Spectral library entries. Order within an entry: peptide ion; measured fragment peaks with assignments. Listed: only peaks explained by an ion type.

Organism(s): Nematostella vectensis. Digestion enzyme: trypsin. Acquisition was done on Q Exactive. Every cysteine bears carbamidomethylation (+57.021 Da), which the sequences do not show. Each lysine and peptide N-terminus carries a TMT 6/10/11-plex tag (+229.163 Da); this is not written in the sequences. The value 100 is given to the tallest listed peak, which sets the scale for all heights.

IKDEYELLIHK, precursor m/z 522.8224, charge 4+
102.056|6 <immonium E>
110.071|45 <immonium H>
136.075|9 <immonium Y>
230.169|25 <intact tag>
343.254|2 <b1>
376.274|40 <y1>
495.323|4 <y2-H2O>
513.333|100 <y2>
626.416|19 <y3>
739.499|3 <y4>
815.536|17 <b3>
944.579|15 <b4>
1079.642|3 <a5>
1107.641|22 <b5>
1208.688|18 <a6>
1236.683|93 <b6>
1321.773|11 <a7>
1349.766|56 <b7>
1434.855|3 <a8>
1462.851|18 <b8>
Estimated confidence: 99%

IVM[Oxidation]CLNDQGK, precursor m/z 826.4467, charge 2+
230.169|100 <intact tag>
315.258|35 <a1>
343.253|55 <b1>
376.274|12 <y1>
414.326|21 <a2>
433.296|20 <y2>
442.321|37 <b2>
525.357|12 <b3-CH4SO>
544.328|8 <y3-NH3>
561.353|43 <y3>
676.381|10 <y4>
685.387|8 <b4-CH4SO>
790.422|16 <y5>
798.470|5 <b5-CH4SO>
903.506|10 <y6>
912.517|5 <b6-CH4SO>
1027.540|26 <b7-CH4SO>
1046.511|5 <y7-NH3>
1063.536|14 <y7>
1091.538|6 <b7>
1146.574|30 <y8-CH4SO>
1155.601|6 <b8-CH4SO>
1245.641|26 <y9-CH4SO>
Estimated confidence: 99%

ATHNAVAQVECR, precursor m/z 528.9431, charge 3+
101.071|2 <immonium Q>
110.071|19 <immonium H>
112.087|2 <immonium R-NH3>
158.092|8 <y1-NH3>
175.119|10 <y1>
186.087|4 <NA internal>
200.102|7 <AQ internal>
230.170|5 <intact tag>
299.170|4 <VAQ internal>
301.206|4 <b1>
318.122|7 <y2-NH3>
335.148|16 <y2>
374.259|2 <a2>
384.243|3 <b2-H2O>
402.254|14 <b2>
464.192|5 <y3>
511.318|32 <a3>
521.302|3 <b3-H2O>
539.312|54 <b3>
563.259|7 <y4>
625.360|7 <a4>
635.344|3 <b4-H2O>
653.355|100 <b4>
673.305|2 <y5-H2O>
674.290|4 <y5-NH3>
691.317|8 <y5>
696.397|8 <a5>
724.392|48 <b5>
762.354|31 <y6>
795.467|3 <a6>
823.460|4 <b6>
861.422|10 <y7>
932.459|4 <y8>
Estimated confidence: 99%

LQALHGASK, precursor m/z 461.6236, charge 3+
101.071|1 <immonium Q>
110.071|100 <immonium H>
167.092|2 <HG-CO internal>
195.087|7 <HG internal>
230.170|16 <intact tag>
315.258|2 <a1>
343.253|6 <b1>
376.275|7 <y1>
443.317|2 <a2>
463.307|14 <y2>
471.312|24 <b2>
514.354|8 <a3>
534.344|12 <y3>
542.348|45 <b3>
573.355|1 <y4-H2O>
591.365|45 <y4>
627.437|7 <a4>
655.432|31 <b4>
710.413|2 <y5-H2O>
728.423|18 <y5>
764.496|4 <a5>
792.491|6 <b5>
849.512|6 <b6>
Estimated confidence: 99%

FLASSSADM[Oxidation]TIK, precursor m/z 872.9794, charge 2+
230.169|100 <intact tag>
349.242|18 <a1>
376.274|63 <y1>
377.237|44 <b1>
462.327|6 <a2>
489.359|17 <y2>
490.322|29 <b2>
561.358|20 <b3>
590.404|6 <y3>
648.388|10 <b4>
673.442|25 <y4-CH4SO>
735.422|6 <b5>
840.978|10 <precursor-CH4SO^2>
980.522|7 <a8>
1008.516|12 <b8>
1120.600|9 <y9-CH4SO>
1191.638|8 <y10-CH4SO>
Estimated confidence: 99%